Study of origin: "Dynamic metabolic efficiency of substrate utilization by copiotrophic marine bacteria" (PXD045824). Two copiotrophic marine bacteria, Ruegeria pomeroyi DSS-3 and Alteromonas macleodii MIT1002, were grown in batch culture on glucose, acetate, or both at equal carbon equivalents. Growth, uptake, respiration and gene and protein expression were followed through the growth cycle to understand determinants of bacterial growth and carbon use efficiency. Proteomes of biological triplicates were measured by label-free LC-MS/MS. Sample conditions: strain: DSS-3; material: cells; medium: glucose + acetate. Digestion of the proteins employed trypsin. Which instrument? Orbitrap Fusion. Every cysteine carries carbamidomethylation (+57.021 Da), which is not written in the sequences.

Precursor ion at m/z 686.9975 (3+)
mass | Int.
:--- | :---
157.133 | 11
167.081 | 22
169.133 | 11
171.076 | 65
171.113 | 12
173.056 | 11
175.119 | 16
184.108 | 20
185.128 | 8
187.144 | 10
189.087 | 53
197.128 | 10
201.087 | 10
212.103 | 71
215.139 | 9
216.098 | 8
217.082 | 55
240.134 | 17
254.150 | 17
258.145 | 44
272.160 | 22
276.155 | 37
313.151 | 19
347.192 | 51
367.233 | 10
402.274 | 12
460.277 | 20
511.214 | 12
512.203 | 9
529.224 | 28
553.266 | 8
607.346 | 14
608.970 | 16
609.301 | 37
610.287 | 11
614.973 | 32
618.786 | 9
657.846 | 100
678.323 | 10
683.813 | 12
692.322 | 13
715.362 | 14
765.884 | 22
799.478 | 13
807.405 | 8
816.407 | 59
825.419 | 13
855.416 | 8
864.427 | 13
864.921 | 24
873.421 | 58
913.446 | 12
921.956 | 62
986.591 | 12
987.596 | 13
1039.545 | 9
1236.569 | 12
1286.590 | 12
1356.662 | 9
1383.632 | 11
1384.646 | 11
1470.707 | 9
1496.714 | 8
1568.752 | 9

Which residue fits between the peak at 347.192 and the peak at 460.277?
The gap is 113.085, which matches leucine or isoleucine (L/I), residue mass 113.084.

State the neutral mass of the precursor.
A neutral mass of 2057.971 Da follows from (m/z − 1.00728) × 3.

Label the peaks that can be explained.
157.133 → LA-CO internal
171.113 → GL internal
184.108 → PN-CO internal
185.128 → LA internal
189.087 → a2
201.087 → AE internal
212.103 → PN internal
216.098 → NT internal
217.082 → b2
258.145 → y2-H2O
276.155 → y2
313.151 → PNT internal
347.192 → y3
460.277 → y4
511.214 → b5-H2O
512.203 → b5-NH3
529.224 → b5
607.346 → y5
614.973 → y16^3
657.846 → y11^2
715.362 → y12^2
765.884 → y13^2
807.405 → y7-H2O
816.407 → y14^2
825.419 → y7
864.427 → y15-H2O^2
864.921 → y15-NH3^2
873.421 → y15^2
913.446 → y16-NH3^2
921.956 → y16^2

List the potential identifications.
{"TDPNTTDYRGLSMFLAEK": 0.99}